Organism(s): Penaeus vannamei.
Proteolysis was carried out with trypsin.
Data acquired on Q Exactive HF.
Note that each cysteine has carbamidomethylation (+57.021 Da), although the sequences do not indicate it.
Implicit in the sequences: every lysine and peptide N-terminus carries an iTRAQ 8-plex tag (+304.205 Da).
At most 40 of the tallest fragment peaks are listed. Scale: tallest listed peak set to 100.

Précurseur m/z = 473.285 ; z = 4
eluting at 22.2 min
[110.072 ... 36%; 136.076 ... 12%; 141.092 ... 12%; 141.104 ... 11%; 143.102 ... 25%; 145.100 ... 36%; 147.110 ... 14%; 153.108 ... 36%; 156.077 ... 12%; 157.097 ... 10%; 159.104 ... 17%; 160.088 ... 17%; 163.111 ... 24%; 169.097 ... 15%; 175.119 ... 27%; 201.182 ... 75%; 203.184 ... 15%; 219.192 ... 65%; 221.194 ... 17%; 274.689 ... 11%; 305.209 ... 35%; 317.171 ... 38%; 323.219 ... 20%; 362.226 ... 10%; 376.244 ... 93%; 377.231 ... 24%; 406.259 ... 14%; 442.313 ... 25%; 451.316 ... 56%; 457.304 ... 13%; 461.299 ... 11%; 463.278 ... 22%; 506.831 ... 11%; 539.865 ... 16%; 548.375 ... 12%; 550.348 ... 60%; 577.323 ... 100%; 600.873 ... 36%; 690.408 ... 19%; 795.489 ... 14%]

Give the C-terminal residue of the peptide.
K, lysine.

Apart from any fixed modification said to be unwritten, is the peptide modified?
Nope.

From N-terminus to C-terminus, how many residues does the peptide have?
Number of residues: 9.

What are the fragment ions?
451.316  y1 +K
442.313  y2^2 +K
506.831  y3^2 +E
550.348  y4^2 +S
600.873  y5^2 +T
406.259  b1 +T
463.278  b2 +G
577.323  b3 +N
690.408  b4 +L

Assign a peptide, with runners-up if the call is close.
* TGNLTSEKK	90%

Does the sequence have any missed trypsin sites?
It contains 1, located after K8.

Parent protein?
Putative myosin heavy chain, non-muscle-like (C7M84_023302, A0A3R7MQU7), residues 467 to 475.